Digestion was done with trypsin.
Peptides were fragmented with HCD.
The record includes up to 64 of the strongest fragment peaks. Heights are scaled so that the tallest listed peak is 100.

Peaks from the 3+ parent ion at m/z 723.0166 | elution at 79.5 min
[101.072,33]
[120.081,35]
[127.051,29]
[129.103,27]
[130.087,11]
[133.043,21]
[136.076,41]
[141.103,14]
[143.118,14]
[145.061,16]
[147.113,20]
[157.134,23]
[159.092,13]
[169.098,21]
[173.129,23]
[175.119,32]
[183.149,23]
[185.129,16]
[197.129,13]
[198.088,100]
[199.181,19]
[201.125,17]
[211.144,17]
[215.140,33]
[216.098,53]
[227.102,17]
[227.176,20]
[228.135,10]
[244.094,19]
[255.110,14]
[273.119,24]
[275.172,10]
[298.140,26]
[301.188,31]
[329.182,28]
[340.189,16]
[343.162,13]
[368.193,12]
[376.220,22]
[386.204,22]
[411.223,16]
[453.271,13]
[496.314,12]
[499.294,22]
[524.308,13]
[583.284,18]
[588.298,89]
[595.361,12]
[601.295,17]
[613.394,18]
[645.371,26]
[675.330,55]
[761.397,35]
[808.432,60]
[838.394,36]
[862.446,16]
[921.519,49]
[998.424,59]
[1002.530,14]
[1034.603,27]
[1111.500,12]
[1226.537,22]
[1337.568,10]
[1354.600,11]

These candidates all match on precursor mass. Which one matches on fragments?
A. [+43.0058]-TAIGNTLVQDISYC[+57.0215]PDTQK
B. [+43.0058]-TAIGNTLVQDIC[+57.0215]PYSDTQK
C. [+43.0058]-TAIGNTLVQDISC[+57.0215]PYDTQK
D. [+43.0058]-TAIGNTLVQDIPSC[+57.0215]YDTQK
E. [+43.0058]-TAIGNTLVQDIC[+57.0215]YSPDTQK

[+43.0058]-TAIGNTLVQDIC[+57.0215]YSPDTQK, labeled E.

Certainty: near certain, 99%
Peak labels: 101.072 is imm(Q) | 129.103 is y1-H2O | 130.087 is y1-NH3 | 133.043 is imm(C(cam)) | 136.076 is imm(Y) | 145.061 is b1 | 147.113 is y1 | 157.134 is int AI-CO | 185.129 is int AI | 197.129 is int TL-H2O | 198.088 is b2-H2O | 215.140 is int TL | 216.098 is b2 | 228.135 is int VQ | 244.094 is int QD | 255.110 is int GNT-H2O | 273.119 is int GNT | 275.172 is y2 | 301.188 is a3 | 329.182 is b3 | 343.162 is int VQD | 368.193 is b4-H2O | 376.220 is y3 | 386.204 is b4 | 583.284 is b6-H2O | 588.298 is y5 | 601.295 is b6 | 675.330 is y6 | 838.394 is y7 | 998.424 is y8 | 1111.500 is y9 | 1226.537 is y10 | 1337.568 is y11-NH3 | 1354.600 is y11